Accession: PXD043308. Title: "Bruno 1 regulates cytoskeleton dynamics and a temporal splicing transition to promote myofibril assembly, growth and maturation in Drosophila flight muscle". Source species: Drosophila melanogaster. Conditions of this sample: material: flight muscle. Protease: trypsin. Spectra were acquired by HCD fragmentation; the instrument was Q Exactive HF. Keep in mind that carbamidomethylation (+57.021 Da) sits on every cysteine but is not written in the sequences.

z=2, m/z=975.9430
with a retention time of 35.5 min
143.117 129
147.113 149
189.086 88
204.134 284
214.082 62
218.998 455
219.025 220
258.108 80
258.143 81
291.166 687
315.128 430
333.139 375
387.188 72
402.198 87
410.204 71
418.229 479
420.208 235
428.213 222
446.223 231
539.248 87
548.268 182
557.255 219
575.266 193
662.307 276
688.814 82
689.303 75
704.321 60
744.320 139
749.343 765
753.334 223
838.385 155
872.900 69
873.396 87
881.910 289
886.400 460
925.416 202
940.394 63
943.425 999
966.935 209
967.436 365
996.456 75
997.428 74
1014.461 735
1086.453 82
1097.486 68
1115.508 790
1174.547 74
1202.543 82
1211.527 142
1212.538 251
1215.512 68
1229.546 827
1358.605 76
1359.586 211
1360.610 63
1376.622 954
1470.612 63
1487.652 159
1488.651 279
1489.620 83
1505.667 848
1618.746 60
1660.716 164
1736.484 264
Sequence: TSSGIEFNTAGHSNQESGK
Match confidence: confident
Modified residues: none
Formula: C79H123N25O33
Cleavages seen: 18 of 18
Source protein: Voltage-dependent anion-selective channel (porin, Q94920)
Residues: 34-52
Organism: Drosophila melanogaster
Neutral mass: 1949.871 Da
Order taken from the database: none
Marked peaks:
147.11,y1+
189.09,b2+
204.13,y2+
258.11,b3-H2O+
258.14,SGI internal
291.17,y3+
315.13,b4-H2O+
333.14,b4+
387.19,SGIE internal
402.20,y4-H2O+
418.23,a5+
420.21,y4+
428.21,b5-H2O+
446.22,b5+
548.27,y5+
557.26,b6-H2O+
575.27,b6+
662.31,y6+
688.81,y13++
704.32,b7-H2O+
744.32,y14-H2O++
749.34,y7+
753.33,y14++
838.39,y16++
872.90,y17-H2O++
873.40,y17-NH3++
881.91,y17++
886.40,y8+
925.42,y18++
943.43,y9+
966.94,precursor-H2O++
967.44,precursor-NH3++
996.46,y10-H2O+
997.43,y10-NH3+
1014.46,y10+
1097.49,y11-H2O+
1115.51,y11+
1174.55,a12+
1202.54,b12+
1211.53,y12-H2O+
1212.54,y12-NH3+
1229.55,y12+
1358.61,y13-H2O+
1359.59,y13-NH3+
1376.62,y13+
1487.65,y14-H2O+
1488.65,y14-NH3+
1505.67,y14+
1618.75,y15+
1660.72,b16+